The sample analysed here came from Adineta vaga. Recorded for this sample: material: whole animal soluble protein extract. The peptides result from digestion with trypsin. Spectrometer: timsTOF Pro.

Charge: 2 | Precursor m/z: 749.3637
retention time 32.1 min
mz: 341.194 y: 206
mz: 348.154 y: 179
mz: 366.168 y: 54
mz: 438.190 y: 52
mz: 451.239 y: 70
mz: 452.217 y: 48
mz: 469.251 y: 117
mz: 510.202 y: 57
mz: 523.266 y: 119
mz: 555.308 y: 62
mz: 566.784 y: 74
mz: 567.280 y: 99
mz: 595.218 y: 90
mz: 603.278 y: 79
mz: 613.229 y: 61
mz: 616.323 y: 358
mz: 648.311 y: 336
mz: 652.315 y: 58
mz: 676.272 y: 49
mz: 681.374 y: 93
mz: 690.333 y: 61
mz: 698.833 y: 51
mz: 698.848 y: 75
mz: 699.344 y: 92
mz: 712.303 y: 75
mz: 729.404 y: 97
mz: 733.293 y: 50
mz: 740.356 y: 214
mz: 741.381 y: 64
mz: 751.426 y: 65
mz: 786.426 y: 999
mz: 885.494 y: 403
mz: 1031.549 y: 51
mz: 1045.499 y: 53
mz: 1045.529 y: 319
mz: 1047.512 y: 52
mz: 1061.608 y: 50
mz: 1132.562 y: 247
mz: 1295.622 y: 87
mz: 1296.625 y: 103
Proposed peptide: TTYSC[Carbamidomethyl]VGIFQHGK
Confidence in the match: almost certain
Chemical formula: C66H100N18O20S | Matched intensity: 83% | Backbone bonds with an ion: 10 of 12 | Neutral mass: 1496.713 Da | Peptide ends: one end was not made by the enzyme | Order not fixed by the main ion series: H11-K13
Identified fragments: 341.194 (y3), 348.154 (b3-H2O), 366.168 (b3), 451.239 (y4-H2O), 452.217 (y4-NH3), 469.251 (y4), 510.202 (internal YSC[Carbamidomethyl]V), 523.266 (y9(2+)), 566.784 (y10(2+)), 567.280 (y10(2+) isotope), 595.218 (b5-H2O), 613.229 (b5), 616.323 (y5), 648.311 (y11(2+)), 690.333 (y12-NH3(2+)), 698.833 (y12(2+)), 712.303 (b6), 729.404 (y6), 740.356 (parent-H2O(2+)), 786.426 (y7), 885.494 (y8), 1045.529 (y9), 1132.562 (y10), 1295.622 (y11), 1296.625 (y11 isotope)